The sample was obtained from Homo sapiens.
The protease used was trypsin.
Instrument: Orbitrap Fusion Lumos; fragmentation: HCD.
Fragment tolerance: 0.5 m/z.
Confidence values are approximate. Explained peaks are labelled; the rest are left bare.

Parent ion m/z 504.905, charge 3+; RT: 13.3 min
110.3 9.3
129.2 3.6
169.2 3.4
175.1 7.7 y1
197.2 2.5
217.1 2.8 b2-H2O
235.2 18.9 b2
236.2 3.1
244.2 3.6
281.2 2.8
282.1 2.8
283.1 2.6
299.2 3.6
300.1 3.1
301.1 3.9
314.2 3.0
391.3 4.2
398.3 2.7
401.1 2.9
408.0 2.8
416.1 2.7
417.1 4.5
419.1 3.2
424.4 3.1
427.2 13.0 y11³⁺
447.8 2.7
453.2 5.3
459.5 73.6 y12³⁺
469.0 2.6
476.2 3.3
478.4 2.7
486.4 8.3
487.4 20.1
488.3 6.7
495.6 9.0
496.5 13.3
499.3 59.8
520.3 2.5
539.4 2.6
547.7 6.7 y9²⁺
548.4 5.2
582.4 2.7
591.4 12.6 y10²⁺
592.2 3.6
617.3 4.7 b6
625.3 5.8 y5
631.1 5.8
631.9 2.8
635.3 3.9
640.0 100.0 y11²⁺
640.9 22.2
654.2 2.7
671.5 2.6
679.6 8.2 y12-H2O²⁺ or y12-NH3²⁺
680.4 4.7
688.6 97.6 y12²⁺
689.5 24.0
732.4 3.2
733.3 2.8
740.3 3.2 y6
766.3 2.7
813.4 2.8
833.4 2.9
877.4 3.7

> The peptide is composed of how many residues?
13 residues.

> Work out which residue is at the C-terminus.
R, that is, arginine.

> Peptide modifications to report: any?
Nope.

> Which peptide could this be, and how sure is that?
  HPPSPTRDECFAR	99%

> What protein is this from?
Extracellular matrix protein 1 (ECM1, Q16610), residues 386 to 398.

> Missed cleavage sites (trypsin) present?
The peptide has 1, after R7.

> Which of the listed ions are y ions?
y1, y5, y6, y9, y10, y11 and y12.